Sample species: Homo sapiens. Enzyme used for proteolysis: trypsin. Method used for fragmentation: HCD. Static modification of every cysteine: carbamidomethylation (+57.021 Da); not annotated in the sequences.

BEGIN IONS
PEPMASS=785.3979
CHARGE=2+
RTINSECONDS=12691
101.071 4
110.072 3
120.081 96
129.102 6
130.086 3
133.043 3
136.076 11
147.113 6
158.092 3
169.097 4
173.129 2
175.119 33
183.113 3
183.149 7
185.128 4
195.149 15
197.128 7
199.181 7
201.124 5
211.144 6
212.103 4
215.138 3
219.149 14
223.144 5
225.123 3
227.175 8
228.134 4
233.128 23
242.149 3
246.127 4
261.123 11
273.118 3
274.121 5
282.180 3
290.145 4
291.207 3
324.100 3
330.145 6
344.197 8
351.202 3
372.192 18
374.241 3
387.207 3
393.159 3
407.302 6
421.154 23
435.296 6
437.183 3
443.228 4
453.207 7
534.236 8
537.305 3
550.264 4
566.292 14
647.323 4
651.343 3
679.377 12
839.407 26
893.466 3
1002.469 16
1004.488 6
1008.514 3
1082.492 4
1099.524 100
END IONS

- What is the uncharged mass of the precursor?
  M = (m/z − 1.00728) × 2 = 1568.781 Da.

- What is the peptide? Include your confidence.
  {"[Gln->pyro-Glu]-QLFVPYCILYDR": "very high"}

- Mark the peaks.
  175.119 y1; 290.145 y2; 453.207 y3; 566.292 y4; 679.377 y5; 839.407 y6; 1002.469 y7; 1099.524 y8; 550.264 y8++; 225.123 b2; 372.192 b3; 1004.488 b8; 158.092 y1-NH3; 273.118 y2-NH3; 1082.492 y8-NH3; 197.128 a2; 344.197 a3; 199.181 internal IL-CO; 227.175 internal IL; 233.128 internal PY-CO; 246.127 internal CI-CO; 261.123 internal PY; 274.121 internal CI; 324.100 internal YC; 387.207 internal CIL; 421.154 internal PYC; 437.183 internal YCI; 534.236 internal PYCI; 647.323 internal PYCIL; 101.071 imm. Q; 120.081 imm. F; 133.043 imm. C(cam); 136.076 imm. Y

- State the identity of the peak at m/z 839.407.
  That peak, m/z 839.407, is y6: the last 6 residues (CILYDR), charge 1+.